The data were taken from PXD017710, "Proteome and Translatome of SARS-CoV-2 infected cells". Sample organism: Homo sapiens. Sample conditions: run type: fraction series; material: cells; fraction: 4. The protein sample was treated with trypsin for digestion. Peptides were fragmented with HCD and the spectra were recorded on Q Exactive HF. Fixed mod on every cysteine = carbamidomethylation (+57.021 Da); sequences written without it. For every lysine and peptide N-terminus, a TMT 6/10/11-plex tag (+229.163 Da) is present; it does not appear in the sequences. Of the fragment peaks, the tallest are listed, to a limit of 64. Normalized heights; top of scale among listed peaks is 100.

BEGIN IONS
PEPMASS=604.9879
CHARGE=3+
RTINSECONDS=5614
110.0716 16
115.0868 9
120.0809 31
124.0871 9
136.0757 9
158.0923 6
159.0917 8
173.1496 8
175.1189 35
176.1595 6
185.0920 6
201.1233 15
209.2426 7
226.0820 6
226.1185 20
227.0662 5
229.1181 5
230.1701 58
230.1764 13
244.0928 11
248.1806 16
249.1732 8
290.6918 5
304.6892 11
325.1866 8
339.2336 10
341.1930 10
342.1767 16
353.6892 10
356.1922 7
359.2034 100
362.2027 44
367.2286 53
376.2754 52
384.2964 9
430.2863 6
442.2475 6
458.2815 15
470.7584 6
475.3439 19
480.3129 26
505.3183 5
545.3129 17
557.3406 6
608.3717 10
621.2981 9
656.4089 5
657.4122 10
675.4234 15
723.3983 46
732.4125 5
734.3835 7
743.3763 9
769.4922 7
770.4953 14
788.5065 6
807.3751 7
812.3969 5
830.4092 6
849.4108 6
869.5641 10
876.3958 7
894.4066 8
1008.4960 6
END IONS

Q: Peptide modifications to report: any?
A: No, nothing to report.

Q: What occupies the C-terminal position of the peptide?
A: R, that is, arginine.

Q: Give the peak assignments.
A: y1 at 175.1189 | y3 at 359.2034 | y5 at 621.2981 | y6 at 734.3835 | y7 at 849.4108 | b1 at 367.2286 | b2 at 480.3129 | b3 at 608.3717 | b3^2+ at 304.6892 | b4 at 723.3983 | b4^2+ at 362.2027 | y1-NH3 at 158.0923 | y3-H2O at 341.1930 | y3-NH3 at 342.1767 | b4-NH3^2+ at 353.6892 | a1 at 339.2336 | internal-PS at 185.0920 | internal-DL-CO at 201.1233 | internal-DL at 229.1181 | internal-QD at 244.0928 | Imm-H at 110.0716 | Imm-F at 120.0809 | tag ion at 230.1701

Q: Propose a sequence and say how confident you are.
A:
1) HLQDLQDIFDPSR: secure

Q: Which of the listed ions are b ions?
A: b1, b2, b3 and b4.

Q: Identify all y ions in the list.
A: y1, y3, y5, y6 and y7.

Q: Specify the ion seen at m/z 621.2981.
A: Ion y5 is the peak at m/z 621.2981: the last 5 residues (FDPSR), charge 1+.